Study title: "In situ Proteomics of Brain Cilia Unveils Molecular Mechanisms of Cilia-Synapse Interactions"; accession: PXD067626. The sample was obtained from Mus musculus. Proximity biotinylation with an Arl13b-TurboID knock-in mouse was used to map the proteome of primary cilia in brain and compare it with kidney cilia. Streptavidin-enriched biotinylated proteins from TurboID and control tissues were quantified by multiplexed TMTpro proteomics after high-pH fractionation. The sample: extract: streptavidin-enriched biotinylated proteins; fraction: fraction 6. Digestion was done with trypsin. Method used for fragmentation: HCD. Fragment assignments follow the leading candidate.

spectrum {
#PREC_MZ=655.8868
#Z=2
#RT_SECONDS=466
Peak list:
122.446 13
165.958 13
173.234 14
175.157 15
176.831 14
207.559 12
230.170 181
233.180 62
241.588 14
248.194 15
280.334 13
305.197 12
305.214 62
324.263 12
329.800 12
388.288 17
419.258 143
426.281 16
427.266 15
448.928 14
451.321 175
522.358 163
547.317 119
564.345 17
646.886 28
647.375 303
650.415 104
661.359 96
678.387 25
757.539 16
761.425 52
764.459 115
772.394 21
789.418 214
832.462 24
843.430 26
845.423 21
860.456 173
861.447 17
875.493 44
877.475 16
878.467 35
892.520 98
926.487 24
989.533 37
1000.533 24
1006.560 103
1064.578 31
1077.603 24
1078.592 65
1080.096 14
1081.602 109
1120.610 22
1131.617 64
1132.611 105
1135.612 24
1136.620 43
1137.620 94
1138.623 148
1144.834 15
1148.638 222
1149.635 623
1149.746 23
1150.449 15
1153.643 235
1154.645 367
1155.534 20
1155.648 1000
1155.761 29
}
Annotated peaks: {"451.321": "y1", "522.358": "y2", "650.415": "y3", "764.459": "y4", "892.520": "y5", "419.258": "b2", "547.317": "b3", "661.359": "b4", "789.418": "b5", "860.456": "b6", "875.493": "y5-NH3", "772.394": "b5-NH3", "843.430": "b6-NH3", "761.425": "a5", "832.462": "a6", "646.886": "precursor-H2O++", "647.375": "precursor-NH3++", "305.214": "tag ion"}
Potential peptides:
1) (tmtpro)-GGQNQAK(tmtpro)	0.98
Mods: a TMTpro tag on the N-terminus and a TMTpro tag on K7
Share of listed intensity explained: 32%
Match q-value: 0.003
Protein's organism: Mus musculus
Termini: one end was not made by the enzyme